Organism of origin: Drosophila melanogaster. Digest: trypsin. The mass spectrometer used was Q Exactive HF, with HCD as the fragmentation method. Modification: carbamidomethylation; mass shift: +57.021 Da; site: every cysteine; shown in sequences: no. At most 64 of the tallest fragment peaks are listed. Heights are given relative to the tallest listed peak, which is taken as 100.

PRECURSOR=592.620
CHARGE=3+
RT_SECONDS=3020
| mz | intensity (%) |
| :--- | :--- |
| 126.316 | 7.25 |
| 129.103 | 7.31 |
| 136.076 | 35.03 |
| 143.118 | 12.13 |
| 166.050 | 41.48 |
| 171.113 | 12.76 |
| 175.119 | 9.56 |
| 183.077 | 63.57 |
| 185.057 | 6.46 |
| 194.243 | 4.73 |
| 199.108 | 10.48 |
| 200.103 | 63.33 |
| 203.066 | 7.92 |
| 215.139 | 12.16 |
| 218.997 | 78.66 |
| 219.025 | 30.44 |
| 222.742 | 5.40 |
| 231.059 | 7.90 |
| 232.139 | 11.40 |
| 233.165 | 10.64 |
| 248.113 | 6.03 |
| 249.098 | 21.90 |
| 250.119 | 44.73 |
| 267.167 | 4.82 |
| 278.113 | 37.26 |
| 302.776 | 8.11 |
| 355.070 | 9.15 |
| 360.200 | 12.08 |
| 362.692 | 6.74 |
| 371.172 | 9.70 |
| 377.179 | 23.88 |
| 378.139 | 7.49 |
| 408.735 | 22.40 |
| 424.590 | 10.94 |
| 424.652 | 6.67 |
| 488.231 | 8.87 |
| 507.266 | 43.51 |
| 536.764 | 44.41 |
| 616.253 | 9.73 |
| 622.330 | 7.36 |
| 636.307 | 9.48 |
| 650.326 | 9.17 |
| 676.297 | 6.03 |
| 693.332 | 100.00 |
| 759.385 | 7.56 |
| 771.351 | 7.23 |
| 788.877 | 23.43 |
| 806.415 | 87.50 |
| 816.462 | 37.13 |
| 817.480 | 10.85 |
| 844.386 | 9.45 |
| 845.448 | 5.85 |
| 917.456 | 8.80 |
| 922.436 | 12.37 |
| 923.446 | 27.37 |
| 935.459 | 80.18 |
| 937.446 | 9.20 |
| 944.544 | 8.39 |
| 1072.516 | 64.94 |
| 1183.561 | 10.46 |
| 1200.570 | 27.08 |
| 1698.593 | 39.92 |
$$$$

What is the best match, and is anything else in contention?
AQNYVQHELGEFQGR
Conf.: very high

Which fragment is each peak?
136.076 is immonium Y, 143.118 is internal-LG-CO, 171.113 is internal-LG, 175.119 is y(1), 183.077 is b(2)-NH3, 200.103 is b(2), 232.139 is y(2), 250.119 is internal-NY-CO, 278.113 is internal-NY, 360.200 is y(3), 377.179 is internal-NYV, 507.266 is y(4), 536.764 is y(9) 2+, 636.307 is y(5), 650.326 is y(11) 2+, 676.297 is y(6)-NH3, 693.332 is y(6), 788.877 is y(13) 2+, 806.415 is y(7), 844.386 is y(14)-NH3 2+, 917.456 is y(8)-H2O, 935.459 is y(8), 1072.516 is y(9), 1183.561 is y(10)-NH3, 1200.570 is y(10)

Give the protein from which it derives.
GEO08987p1 (Dmel\CG5323, Q7JVK8), residues 64 to 78.

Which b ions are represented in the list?
b2.

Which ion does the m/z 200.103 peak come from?
The peak at m/z 200.103 is assigned to b(2), which represents the first 2 residues (AQ), charge 1+.